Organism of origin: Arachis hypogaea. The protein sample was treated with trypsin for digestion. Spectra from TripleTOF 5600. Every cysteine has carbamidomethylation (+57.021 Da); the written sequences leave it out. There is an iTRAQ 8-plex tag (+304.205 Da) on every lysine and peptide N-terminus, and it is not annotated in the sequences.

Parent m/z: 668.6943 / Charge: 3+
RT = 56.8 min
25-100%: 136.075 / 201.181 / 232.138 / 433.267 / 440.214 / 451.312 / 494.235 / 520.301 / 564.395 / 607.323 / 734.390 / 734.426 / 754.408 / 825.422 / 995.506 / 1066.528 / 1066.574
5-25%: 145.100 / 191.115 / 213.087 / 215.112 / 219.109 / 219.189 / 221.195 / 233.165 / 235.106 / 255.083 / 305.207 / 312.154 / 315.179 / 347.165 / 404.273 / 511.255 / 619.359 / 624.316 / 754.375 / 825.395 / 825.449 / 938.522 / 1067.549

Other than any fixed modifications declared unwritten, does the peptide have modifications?
No.

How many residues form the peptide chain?
Peptide length = 15 residues.

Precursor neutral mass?
First m/z − 1.00728, then × 3: 2003.061 Da.

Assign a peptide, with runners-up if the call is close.
QSVDFNAIAFLFDGR
ID confidence: 0.90

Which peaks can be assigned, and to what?
215.112: y2-NH3
219.109: internal AF
232.138: y2
347.165: y3
433.267: b1
494.235: y4
520.301: b2
607.323: y5
619.359: b3
734.390: b4
754.375: y6
825.422: y7
938.522: y8
995.506: b6
1066.528: b7

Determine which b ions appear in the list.
b1, b2, b3, b4, b6 and b7.

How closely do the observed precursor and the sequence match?
Against the calculated m/z of 668.6879, the error is +9.5 ppm.

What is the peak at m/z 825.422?
At m/z 825.422: y7, corresponding to the last 7 residues (AFLFDGR), charge 1+.

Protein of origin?
Ubiquitin-like domain-containing protein (Ahy_A07g031648, A0A445C4N3), residues 48 to 62 (not unique: other genes encoding it, 2).